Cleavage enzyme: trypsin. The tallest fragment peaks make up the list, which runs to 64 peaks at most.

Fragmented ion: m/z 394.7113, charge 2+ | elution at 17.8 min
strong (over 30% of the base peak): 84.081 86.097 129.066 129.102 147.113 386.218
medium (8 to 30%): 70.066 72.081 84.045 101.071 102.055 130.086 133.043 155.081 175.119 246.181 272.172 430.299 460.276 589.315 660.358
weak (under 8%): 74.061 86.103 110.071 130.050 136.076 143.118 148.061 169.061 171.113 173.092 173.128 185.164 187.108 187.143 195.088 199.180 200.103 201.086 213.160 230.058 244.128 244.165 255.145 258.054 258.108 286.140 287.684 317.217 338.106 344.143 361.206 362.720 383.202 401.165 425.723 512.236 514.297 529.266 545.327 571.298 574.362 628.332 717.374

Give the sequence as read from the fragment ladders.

The precursor at m/z 394.7113, charge 2+, has a neutral mass of 787.408 Da.

For the y series, read from the C-terminus and start from water plus a proton (19.018):
y1 147.113: +128.095 = K
y2 246.181: +99.068 = V
y3 361.206: +115.025 = D
y4 460.276: +99.070 = V
y5 589.315: +129.039 = E
y6 660.358: +71.043 = A
y7 717.374: +57.016 = G
How far from the last y ion to MH+? 71.04 = A

From a start of one proton (1.007), the b ions read from the N-terminal end:
b? 129.066: +128.059 = perhaps Q, or A + G (order unknown)
b? 200.103: +71.037 = A

Answer: the peptide is AGAEVDVK, with calculated mass 787.408 Da.

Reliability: very strong
Fragment matches: 72.081 is Imm-V; 84.045 is Imm-E-H2O; 84.081 is Imm-K-NH3; 101.071 is a(2); 102.055 is Imm-E; 129.066 is b(2); 129.102 is y(1)-H2O; 130.086 is y(1)-NH3; 147.113 is y(1); 200.103 is b(3); 246.181 is y(2); 258.108 is internal GAE; 344.143 is internal EVD; 361.206 is y(3); 460.276 is y(4); 589.315 is y(5); 660.358 is y(6); 717.374 is y(7)